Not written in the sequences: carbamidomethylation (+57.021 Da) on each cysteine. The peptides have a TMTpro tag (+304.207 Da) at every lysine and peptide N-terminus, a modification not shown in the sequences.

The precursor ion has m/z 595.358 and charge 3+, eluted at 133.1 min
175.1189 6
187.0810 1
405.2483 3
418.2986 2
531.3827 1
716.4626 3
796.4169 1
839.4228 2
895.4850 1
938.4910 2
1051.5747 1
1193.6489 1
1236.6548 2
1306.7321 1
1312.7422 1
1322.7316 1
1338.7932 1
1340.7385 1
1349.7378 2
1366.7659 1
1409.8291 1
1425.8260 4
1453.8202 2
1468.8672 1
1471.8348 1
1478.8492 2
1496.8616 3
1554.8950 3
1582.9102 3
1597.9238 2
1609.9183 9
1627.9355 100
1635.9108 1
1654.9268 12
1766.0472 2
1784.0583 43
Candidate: LIAGGGAPEIELALR
How sure: 99%
Other candidates: none
Modified residues: only the fixed ones
Molecular formula: C74[13C]7H139N19[15N]2O23
Theoretical neutral mass: 1783.0528 Da
Backbone bonds with an ion: 7 of 14
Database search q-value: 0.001
Taxon: Mus musculus
Measured neutral mass: 1783.052 Da
Termini: one end was not made by the enzyme
Peaks accounted for: y1 175.1189, b1 418.2986, b2 531.3827, b5 716.4626, y10-NH3 1051.5747, y13-NH3 1236.6548, b11 1312.7422, y14-NH3 1349.7378, y14 1366.7659, b12 1425.8260, a13 1468.8672, b13-H2O 1478.8492, b13 1496.8616, p 1784.0583

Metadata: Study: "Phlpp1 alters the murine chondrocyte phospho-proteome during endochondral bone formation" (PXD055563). The sample analysed here came from Mus musculus. Sample details: material: chondrocytes; extract: total protein (unenriched); fraction: 08. Digestion was done with trypsin. The measurements were made on Orbitrap Fusion Lumos.